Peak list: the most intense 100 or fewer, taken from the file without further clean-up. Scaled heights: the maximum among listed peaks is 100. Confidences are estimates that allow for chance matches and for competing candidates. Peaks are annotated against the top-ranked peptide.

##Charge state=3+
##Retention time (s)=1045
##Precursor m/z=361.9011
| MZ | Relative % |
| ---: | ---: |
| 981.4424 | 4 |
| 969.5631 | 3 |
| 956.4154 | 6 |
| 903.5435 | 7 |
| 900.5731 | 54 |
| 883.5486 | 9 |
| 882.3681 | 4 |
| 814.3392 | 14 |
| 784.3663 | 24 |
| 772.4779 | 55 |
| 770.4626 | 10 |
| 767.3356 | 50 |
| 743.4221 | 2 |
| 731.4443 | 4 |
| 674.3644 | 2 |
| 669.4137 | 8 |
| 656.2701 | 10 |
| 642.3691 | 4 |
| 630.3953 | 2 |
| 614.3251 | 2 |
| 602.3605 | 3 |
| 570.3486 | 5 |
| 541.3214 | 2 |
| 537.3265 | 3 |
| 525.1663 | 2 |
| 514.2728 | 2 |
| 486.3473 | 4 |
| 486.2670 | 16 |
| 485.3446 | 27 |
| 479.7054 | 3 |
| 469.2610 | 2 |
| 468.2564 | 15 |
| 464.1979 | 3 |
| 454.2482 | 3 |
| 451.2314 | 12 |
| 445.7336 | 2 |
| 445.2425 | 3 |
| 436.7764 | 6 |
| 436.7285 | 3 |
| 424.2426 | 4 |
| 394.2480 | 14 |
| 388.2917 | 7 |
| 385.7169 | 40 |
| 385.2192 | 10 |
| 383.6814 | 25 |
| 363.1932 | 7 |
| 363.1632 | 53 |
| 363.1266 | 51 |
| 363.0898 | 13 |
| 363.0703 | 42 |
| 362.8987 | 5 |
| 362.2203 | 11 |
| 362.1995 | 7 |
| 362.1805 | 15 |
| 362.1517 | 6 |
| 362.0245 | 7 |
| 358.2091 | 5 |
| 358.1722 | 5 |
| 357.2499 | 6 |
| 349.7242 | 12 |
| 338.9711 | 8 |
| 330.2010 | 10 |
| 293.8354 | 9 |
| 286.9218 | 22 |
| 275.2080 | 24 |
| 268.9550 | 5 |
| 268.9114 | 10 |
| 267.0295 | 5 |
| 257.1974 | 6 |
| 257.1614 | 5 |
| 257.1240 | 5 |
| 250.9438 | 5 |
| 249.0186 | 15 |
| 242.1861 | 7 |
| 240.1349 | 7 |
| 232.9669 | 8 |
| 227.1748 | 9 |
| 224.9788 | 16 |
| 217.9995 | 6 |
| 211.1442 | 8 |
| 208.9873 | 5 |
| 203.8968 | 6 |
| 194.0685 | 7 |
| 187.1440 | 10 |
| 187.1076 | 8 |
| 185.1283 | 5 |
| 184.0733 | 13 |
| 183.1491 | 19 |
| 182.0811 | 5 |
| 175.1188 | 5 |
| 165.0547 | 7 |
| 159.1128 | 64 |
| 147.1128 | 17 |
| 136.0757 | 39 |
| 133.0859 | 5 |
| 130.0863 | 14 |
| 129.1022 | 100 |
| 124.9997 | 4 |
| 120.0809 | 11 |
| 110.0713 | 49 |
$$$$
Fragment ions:
147.1128 → y1
275.2080 → y2
388.2917 → y3
485.3446 → y4
257.1614 → b2
385.2192 → b3
486.2670 → b4
129.1022 → y1-H2O
130.0863 → y1-NH3
257.1974 → y2-H2O
240.1349 → b2-NH3
120.0809 → b2-H2O++
468.2564 → b4-H2O
469.2610 → b4-H2O M+1
486.3473 → y4 M+1
Suggested sequence: KQQTIPLKK
Posterior probability: 90%
Elemental formula: C49H90N14O13; Precursor mass error: +0.3 ppm; Share of listed intensity explained: 20%; Backbone bonds with an ion: 7 of 8; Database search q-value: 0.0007; From protein: HAUS augmin-like complex subunit 1 (HAUS1, Q96CS2); Species: Homo sapiens; Precursor neutral mass: 1082.681 Da; Order not fixed by the main ion series: K1-Q2

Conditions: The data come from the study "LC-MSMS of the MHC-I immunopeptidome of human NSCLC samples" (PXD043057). Sample from Homo sapiens. Sample conditions: material: lung tumor tissue; clinical group: non-small cell lung carcinoma; extract: MHC class I immunoprecipitation (W6/32), eluted peptides. There was no protease digestion in this experiment. MS used: orbitrap.